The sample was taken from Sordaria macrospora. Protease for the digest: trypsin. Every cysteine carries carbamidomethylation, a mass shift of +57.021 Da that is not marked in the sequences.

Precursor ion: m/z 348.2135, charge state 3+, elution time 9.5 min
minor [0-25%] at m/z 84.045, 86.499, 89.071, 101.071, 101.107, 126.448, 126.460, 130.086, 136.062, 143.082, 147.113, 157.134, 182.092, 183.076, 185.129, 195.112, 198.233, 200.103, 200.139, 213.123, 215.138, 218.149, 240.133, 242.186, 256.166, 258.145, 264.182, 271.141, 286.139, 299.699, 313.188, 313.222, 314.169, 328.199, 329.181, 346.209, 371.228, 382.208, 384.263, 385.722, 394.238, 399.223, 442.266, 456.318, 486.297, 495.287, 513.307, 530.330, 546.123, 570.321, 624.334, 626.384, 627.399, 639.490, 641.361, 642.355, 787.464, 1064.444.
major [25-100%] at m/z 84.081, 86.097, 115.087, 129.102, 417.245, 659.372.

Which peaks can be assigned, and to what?
84.045	imm(E-H2O)
84.081	imm(K-NH3)
86.097	imm(L/I)
101.071	imm(Q)
101.107	imm(K)
115.087	a2
129.102	y1-H2O
130.086	y1-NH3
143.082	b2
147.113	y1
157.134	internal AL-CO
185.129	internal AL
200.103	internal AQ
200.139	y2-H2O
218.149	y2
240.133	internal KE-H2O
242.186	internal LK
256.166	b3
258.145	internal KE
271.141	internal AQA
313.188	internal IAQ
313.222	internal ALK
314.169	internal EIA
328.199	y3-H2O
329.181	y3-NH3
346.209	y3
371.228	internal LKE
384.263	b4
385.722	y7-NH3²⁺
394.238	y7²⁺
417.245	y4
442.266	y8-NH3²⁺
486.297	y9²⁺
495.287	b5-H2O
513.307	b5
530.330	y5
626.384	b6
641.361	y6-H2O
659.372	y6
787.464	y7

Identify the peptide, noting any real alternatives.
AALKEIAQAK 0.99

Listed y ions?
y1, y2, y3, y4, y5, y6, y7 and y9.

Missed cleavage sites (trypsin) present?
Yes, 1: after K4.

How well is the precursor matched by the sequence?
The error is +0.4 ppm, given a calculated m/z of 348.2134.